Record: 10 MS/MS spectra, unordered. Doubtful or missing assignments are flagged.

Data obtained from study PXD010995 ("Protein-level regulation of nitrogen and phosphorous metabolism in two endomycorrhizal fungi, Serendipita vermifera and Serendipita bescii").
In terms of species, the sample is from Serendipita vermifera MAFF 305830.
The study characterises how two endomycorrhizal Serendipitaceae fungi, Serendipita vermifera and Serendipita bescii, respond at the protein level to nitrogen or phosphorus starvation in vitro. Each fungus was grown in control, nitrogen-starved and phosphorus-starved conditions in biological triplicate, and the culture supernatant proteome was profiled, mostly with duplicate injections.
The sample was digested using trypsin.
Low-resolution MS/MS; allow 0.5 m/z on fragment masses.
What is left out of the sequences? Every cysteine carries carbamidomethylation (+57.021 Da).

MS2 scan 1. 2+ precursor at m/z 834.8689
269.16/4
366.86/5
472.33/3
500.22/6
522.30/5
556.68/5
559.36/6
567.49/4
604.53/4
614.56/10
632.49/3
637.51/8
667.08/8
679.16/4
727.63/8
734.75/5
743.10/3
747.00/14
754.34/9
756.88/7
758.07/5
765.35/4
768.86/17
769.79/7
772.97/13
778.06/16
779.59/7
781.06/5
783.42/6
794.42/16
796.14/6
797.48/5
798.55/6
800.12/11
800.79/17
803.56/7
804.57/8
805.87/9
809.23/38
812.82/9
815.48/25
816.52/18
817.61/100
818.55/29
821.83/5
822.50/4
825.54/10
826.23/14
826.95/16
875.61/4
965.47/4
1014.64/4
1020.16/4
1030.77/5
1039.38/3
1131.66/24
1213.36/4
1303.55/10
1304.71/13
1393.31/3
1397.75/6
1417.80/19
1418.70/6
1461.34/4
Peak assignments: y4 = 614.56, y7^2+ = 472.33, y8 = 1030.77, y9 = 1131.66, y11 = 1303.55, y12 = 1417.80, y13^2+ = 778.06, b8-NH3 = 822.50, p-H2O^2+ = 826.23, y12 iso1 = 1418.70
Possible identities:
1) NHNGDTSISQ(deam)EFYR 0.95

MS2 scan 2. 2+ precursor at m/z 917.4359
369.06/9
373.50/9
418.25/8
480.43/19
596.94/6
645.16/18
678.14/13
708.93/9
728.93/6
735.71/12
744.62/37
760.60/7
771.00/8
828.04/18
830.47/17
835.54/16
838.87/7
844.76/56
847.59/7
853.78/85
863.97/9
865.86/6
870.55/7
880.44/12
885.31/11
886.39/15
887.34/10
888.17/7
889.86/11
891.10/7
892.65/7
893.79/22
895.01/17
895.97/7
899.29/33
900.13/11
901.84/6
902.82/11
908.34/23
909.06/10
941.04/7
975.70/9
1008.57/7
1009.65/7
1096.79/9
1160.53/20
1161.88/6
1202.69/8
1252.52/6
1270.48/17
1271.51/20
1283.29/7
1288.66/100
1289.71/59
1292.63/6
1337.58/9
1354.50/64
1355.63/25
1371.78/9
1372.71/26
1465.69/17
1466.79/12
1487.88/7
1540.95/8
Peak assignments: none
Possible identities: no confident match

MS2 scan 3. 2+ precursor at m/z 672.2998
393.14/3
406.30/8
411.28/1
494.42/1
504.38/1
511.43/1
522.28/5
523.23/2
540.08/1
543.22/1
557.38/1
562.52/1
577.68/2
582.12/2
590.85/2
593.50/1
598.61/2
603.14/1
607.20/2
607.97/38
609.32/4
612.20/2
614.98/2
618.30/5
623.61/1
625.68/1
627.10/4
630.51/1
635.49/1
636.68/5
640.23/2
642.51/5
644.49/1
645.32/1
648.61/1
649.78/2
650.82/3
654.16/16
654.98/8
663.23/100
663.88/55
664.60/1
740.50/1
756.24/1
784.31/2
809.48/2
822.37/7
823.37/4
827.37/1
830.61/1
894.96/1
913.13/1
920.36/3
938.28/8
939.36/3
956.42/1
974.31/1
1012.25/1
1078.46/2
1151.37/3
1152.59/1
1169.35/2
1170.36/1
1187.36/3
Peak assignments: y4 = 522.28, y5 = 609.32, y8 = 938.28, b3 = 406.30, b7 = 822.37, b10 = 1169.35, y8-H2O = 920.36, b10-H2O = 1151.37, p-H2O^2+ = 663.23, y4 iso1 = 523.23, b7 iso1 = 823.37, y8 iso1 = 939.36, b10 iso1 = 1170.36
Possible identities:
1) IYEEQ(deam)ASMSER 0.80

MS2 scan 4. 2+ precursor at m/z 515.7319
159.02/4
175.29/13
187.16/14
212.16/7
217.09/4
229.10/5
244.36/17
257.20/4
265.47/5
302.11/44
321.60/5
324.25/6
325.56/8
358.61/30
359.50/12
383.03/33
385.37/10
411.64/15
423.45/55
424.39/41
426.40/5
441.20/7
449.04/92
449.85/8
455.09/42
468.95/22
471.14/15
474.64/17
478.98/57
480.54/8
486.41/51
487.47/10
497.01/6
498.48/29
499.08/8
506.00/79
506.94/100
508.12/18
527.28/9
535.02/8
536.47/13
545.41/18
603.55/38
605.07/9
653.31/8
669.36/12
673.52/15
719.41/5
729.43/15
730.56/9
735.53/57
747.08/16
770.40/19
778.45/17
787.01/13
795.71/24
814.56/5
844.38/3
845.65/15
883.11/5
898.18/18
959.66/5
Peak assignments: y2 = 244.36, y4 = 486.41, y6 = 729.43, b2 = 187.16, b3 = 302.11, b5 = 545.41, b6 = 673.52, b5-H2O = 527.28, b7-NH3 = 770.40, p-H2O^2+ = 506.94, y4 iso1 = 487.47
Possible identities:
1) DAN(deam)GWQNPK 0.98

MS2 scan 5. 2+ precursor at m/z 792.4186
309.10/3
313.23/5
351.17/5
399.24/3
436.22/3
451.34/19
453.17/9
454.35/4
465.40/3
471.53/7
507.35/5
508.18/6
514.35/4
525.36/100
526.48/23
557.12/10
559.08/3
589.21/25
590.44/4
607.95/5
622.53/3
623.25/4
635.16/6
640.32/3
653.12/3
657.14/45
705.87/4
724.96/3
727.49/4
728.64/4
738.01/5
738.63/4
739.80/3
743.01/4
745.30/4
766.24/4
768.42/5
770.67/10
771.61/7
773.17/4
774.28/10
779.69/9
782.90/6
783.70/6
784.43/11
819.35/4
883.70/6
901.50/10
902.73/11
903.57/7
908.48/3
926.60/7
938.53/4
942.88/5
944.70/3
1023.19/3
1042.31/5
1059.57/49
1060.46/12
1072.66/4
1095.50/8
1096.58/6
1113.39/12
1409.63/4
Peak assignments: y4 = 525.36, y5 = 640.32, y7 = 902.73, y9 = 1113.39, y11^2+ = 657.14, b9 = 944.70, b10 = 1059.57, y2-H2O = 313.23, y4-H2O = 507.35, y5-H2O = 622.53, b5-H2O = 453.17, b9-H2O = 926.60, y4 iso1 = 526.48, y7 iso1 = 903.57, b10 iso1 = 1060.46
Possible identities:
1) GVNTVPNYVN(deam)PPRR 0.85

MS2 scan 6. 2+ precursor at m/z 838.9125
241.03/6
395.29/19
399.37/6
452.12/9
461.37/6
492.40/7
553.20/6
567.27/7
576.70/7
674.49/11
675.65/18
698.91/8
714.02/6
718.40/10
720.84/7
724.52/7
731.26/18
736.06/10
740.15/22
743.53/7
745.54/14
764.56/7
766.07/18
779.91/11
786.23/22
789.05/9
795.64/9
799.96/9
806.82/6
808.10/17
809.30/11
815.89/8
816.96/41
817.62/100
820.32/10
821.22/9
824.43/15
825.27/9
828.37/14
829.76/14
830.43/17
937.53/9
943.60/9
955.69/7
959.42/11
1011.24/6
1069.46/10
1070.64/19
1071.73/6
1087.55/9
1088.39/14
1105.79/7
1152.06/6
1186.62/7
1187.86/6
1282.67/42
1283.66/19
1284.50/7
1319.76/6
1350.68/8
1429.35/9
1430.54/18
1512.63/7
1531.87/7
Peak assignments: none
Possible identities: unknown

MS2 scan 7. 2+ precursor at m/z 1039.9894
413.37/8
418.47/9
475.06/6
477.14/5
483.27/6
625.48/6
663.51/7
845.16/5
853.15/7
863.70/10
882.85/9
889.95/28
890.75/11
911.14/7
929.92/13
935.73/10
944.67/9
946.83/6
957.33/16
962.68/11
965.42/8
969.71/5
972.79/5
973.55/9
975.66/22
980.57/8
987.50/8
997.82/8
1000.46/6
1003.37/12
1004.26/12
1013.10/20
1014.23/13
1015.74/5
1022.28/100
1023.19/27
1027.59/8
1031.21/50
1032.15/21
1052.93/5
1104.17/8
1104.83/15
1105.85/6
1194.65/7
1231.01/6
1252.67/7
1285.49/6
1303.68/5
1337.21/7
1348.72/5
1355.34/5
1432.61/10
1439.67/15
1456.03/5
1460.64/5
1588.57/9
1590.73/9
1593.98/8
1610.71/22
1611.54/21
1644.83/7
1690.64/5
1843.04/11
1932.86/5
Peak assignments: y4 = 418.47, y9 = 863.70, y11 = 1104.83, b13 = 1303.68, y16-NH3 = 1593.98, b17-NH3 = 1644.83, b10 or y20^2+ = 975.66, p-H2O^2+ = 1031.21, y11 iso1 = 1105.85
Possible identities:
1) EGNPAPASNDQISGLMGTLGK and a sodium ion in place of a proton (+21.982 Da), position not fixed by the fragments 0.90

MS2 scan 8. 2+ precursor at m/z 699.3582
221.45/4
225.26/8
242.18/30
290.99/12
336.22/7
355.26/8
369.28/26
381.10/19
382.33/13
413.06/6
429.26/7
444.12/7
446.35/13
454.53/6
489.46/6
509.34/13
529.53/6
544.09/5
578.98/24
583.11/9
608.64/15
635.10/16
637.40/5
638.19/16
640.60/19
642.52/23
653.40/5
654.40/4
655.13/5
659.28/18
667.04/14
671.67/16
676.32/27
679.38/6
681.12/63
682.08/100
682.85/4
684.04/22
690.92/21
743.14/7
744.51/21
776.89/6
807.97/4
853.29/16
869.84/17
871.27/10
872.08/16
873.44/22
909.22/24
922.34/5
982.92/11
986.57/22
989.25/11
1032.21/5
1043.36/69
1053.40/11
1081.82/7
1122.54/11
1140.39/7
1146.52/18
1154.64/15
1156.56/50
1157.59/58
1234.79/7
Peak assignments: y3 = 381.10, y6 = 744.51, y8 = 986.57, y9 = 1043.36, y10 = 1156.56, y10^2+ = 578.98, b2 = 242.18, b3 = 355.26, b2-NH3 = 225.26, b5-NH3 = 509.34, b6-NH3 = 637.40, b8-NH3 = 853.29
Possible identities:
1) LQLGNQSQ(deam)FYAK 0.45
2) LQLGNQ(deam)SQFYAK 0.15
3) LQLGN(deam)QSQFYAK 0.10
The site of the modification is ambiguous.

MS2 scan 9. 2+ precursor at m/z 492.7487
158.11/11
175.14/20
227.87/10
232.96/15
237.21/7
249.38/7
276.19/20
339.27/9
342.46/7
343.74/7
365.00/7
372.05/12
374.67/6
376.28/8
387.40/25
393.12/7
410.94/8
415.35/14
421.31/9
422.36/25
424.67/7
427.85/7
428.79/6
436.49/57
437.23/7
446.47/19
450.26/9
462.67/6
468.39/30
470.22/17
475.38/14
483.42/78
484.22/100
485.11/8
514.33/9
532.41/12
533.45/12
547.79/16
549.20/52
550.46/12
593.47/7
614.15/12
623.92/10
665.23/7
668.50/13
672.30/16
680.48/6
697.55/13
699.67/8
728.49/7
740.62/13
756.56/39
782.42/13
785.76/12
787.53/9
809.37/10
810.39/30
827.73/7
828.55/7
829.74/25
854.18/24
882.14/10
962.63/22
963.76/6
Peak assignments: y1 = 175.14, y4 = 549.20, y5^2+ = 343.74, y7^2+ = 436.49, b7 = 810.39, y1-NH3 = 158.11, b6-NH3 = 680.48, p-H2O^2+ = 484.22
Possible identities:
1) INADNFLR and a sodium ion in place of a proton (+21.982 Da), position not fixed by the fragments 0.80

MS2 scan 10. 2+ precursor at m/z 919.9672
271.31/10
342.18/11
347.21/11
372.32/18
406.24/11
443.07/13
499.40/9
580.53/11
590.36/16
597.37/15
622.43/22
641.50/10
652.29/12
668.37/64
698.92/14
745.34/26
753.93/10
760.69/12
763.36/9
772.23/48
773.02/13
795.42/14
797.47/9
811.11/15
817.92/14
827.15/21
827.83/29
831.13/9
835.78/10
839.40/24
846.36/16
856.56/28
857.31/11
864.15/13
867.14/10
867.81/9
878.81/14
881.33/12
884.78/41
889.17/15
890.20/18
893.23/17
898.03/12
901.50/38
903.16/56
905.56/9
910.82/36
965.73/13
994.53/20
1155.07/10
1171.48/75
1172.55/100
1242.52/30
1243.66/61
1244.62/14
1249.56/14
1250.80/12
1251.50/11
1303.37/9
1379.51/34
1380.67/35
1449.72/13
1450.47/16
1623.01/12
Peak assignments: y5 = 590.36, y8 = 846.36, y11 = 1171.48, y12 = 1242.52, y13 = 1379.51, y14^2+ = 772.23, y15^2+ = 835.78, y16^2+ = 884.78, b5 = 597.37, b6 = 668.37, b12 = 1249.56, b14 = 1449.72, b15^2+ = 753.93, b4-NH3 = 443.07, p-H2O^2+ = 910.82, y13 iso1 = 1380.67
Possible identities:
1) APQYHAPIN(deam)AGQTVGWK 0.80
2) APQYHAPINAGQ(deam)TVGWK 0.15
The site of the modification is ambiguous.